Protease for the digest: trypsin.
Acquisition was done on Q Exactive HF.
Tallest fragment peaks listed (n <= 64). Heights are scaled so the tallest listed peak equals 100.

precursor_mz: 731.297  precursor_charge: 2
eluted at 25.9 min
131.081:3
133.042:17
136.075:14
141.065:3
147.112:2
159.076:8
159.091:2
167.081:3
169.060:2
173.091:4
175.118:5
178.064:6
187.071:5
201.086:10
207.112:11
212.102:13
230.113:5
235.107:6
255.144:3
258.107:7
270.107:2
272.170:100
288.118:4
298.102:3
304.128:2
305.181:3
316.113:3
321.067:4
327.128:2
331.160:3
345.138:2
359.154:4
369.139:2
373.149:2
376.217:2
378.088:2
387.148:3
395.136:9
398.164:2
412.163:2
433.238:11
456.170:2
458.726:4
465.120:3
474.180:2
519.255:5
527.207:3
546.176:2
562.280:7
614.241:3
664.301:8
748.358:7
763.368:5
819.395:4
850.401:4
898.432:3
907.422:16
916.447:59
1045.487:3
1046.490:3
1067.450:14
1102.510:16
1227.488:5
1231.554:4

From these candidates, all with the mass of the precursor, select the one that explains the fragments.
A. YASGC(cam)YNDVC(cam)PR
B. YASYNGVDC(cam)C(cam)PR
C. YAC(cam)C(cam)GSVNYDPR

Best fit: C
How many b and y ions match? 5 for A, 5 for B and 11 for C.

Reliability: 0.99
Fragment ions:
175.12: y1
272.17: y2
664.30: y5
763.37: y6
850.40: y7
907.42: y8
1067.45: y9
1227.49: y10
614.24: y10++
235.11: b2
395.14: b3
255.14: y2-NH3
207.11: a2
321.07: int. C(cam)C(cam)
378.09: int. C(cam)C(cam)G
465.12: int. C(cam)C(cam)GS
133.04: imm. C(cam)
136.08: imm. Y
Another precursor seems to contribute: ASAEGEPAWEGAGTK [z=2] - y1 147.11, b2 159.08, b3 230.11, y3 305.18, b4 359.15, y4 376.22, y5 433.24, y6 562.28, y7 748.36, y8 819.40, y9 916.45, y10 1045.49, y11 1102.51, y12 1231.55